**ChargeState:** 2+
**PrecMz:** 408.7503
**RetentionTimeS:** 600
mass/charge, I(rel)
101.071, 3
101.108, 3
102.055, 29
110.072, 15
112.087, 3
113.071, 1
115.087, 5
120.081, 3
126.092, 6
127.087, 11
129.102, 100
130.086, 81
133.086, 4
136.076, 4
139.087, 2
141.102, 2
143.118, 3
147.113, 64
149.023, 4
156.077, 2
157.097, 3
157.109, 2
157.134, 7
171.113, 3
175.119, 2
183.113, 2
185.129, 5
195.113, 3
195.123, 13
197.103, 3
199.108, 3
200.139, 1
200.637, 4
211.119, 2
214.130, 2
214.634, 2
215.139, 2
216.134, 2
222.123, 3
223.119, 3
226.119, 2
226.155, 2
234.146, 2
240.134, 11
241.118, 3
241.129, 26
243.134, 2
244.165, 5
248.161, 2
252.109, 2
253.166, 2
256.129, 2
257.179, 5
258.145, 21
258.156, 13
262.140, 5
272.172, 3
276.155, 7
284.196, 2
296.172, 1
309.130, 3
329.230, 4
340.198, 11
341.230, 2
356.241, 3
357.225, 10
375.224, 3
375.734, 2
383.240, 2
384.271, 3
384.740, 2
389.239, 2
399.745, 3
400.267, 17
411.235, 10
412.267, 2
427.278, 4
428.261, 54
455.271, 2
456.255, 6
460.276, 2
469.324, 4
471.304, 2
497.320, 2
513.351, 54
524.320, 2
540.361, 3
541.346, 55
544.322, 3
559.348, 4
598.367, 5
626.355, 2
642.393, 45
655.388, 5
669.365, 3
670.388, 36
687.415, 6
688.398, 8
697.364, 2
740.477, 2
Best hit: TRVALEK
Confidence in the match: 99%
Other candidates: n/a
Mods: none | Molecular formula: C35H65N11O11 | Calculated monoisotopic mass: 815.4865 Da | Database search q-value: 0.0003 | Observed mass: 815.486 Da | Stretches of unproven order: T1-R2
Fragment ions: imm. K at 101.108 | imm. E at 102.055 | imm. R-NH3 at 112.087 | y1-H2O at 129.102 | y1-NH3 at 130.086 | internal-VA-CO at 143.118 | y1 at 147.113 | internal-AL-CO at 157.134 | internal-VA at 171.113 | internal-AL at 185.129 | b4^2 at 214.634 | internal-LE-CO at 215.139 | b2-NH3 at 241.129 | internal-LE at 243.134 | y2-H2O at 258.145 | b2 at 258.156 | y2 at 276.155 | internal-VAL at 284.196 | a3 at 329.230 | b3-NH3 at 340.198 | b3 at 357.225 | y3 at 389.239 | parent-H2O^2 at 399.745 | a4 at 400.267 | b4-NH3 at 411.235 | b4 at 428.261 | y4 at 460.276 | a5 at 513.351 | b5-NH3 at 524.320 | b5 at 541.346 | y5 at 559.348 | a6 at 642.393 | b6 at 670.388

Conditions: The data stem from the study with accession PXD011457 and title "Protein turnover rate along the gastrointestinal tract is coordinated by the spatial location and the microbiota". The sample was obtained from Mus musculus. Epithelial cells were lysed in boiling SDS buffer, digested with LysC by FASP and fractionated by SAX into pH fractions. Mucus samples were prepared by FASP with guanidinium chloride. Analysis was by nanoLC-MS/MS on a Q Exactive. Ion dissociation was performed by HCD.